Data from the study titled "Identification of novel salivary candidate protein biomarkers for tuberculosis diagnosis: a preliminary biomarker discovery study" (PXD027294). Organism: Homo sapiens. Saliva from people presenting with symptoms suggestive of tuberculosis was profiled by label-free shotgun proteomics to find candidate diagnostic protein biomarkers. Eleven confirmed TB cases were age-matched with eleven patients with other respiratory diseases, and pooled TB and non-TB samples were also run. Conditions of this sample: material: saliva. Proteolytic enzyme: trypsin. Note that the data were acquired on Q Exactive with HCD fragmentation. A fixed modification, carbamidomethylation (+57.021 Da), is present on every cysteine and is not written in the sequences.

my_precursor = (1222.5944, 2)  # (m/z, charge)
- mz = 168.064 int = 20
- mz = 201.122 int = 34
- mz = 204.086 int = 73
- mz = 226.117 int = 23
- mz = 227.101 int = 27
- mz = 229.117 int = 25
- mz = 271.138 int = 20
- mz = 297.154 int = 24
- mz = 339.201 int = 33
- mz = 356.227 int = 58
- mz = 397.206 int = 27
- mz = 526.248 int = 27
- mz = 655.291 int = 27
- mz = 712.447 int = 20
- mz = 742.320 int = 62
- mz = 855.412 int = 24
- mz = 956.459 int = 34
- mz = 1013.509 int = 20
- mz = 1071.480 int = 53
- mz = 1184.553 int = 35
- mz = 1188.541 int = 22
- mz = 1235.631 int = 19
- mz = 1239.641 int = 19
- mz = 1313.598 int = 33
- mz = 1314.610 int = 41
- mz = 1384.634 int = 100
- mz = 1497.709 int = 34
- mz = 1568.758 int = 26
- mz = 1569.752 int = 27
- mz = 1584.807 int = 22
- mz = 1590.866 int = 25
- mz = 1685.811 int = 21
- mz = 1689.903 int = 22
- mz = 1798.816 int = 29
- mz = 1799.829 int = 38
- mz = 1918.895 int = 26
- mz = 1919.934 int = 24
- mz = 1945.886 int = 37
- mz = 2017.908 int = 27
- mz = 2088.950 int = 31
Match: LAKTAFDEAIAELDTLSEESYK, 0.90
Modifications: none
Molecular formula: C108H170N24O40
Monoisotopic mass: 2443.2006 Da
Precursor mass error: -10.8 ppm
Share of listed intensity explained: 43%
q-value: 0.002
Taxon: Homo sapiens
Precursor neutral mass: 2443.174 Da
Specificity: one end was not made by the enzyme
Residues whose order the peaks leave open: L1-E8, S20-K22
Matched peaks:
397.206,y3
526.248,y4
655.291,y5
742.320,y6
855.412,y7
956.459,y8
1071.480,y9
1184.553,y10
1313.598,y11
1384.634,y12
1497.709,y13
1568.758,y14
1314.610,y11 13C
1569.752,y14 13C